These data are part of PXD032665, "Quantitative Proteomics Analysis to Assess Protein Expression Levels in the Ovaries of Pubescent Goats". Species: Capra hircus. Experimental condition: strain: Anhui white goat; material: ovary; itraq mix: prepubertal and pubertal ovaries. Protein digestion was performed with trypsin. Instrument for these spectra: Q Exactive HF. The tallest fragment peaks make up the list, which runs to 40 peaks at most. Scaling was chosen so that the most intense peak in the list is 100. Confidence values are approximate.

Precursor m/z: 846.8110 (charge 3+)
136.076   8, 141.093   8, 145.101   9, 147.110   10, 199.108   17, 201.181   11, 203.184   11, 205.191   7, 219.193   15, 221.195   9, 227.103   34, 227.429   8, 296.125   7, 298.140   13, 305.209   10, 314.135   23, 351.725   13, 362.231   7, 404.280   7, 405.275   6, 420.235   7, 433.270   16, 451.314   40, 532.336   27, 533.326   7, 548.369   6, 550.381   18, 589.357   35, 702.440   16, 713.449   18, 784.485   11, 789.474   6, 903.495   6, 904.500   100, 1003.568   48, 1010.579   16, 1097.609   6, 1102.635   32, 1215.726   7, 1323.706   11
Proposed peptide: (+304.21)-GAVGLSDVVIPESPEAYVK(+304.21)
Confidence in the match: 99%
Modified residues: an iTRAQ 8-plex tag on the N-terminus and an iTRAQ 8-plex tag on K19
Elemental formula: C101[13C]14H188N26[15N]2O35
Share of listed intensity explained: 80%
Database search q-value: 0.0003
Source protein: KASH domain-containing protein (A0A8C2RZN3)
Species: Capra hircus
Observed mass: 2537.411 Da
Residues the ladder does not order: P11-E12, P14-E15
Labelled peaks:
mz,ion
904.500,b7
1003.568,b8
451.314,y1
589.357,b4
227.103,int PE
1102.635,b9
532.336,b3
314.135,int PES
713.449,y3
550.381,y2
199.108,int PE-CO
1010.579,y6
702.440,b5
433.270,b2
298.140,int PEA
1323.706,y9
784.485,y4
305.209,whole tag
136.076,Y immonium
1215.726,b10
362.231,b1
296.125,int PES-H2O
789.474,b6
1097.609,y7
405.275,a2